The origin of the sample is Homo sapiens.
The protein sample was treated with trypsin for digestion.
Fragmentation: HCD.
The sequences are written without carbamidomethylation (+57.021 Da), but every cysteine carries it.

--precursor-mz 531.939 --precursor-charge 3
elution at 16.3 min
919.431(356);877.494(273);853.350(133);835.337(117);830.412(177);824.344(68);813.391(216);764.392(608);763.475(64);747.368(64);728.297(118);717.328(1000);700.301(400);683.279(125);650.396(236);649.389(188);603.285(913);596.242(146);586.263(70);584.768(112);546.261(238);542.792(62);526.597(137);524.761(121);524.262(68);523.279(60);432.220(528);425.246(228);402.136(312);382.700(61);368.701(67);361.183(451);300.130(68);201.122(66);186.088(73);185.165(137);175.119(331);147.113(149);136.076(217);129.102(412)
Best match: KKTGYGELNGNAGER
Estimated confidence: high
Modifications: none
Elemental formula: C66H108N22O24
Intensity explained: 64%
Backbone bonds with an ion: 8 of 14
Taxon: Homo sapiens
Matched peaks:
- 175.119: y1
- 361.183: y3
- 432.220: y4
- 546.261: y5
- 603.285: y6
- 717.328: y7
- 830.412: y8
- 129.102: b2^2+
- 764.392: b7
- 382.700: b7^2+
- 586.263: y6-NH3
- 700.301: y7-NH3
- 813.391: y8-NH3
- 747.368: b7-NH3
- 186.088: internal NA
- 300.130: internal GNAG
- 136.076: imm(Y)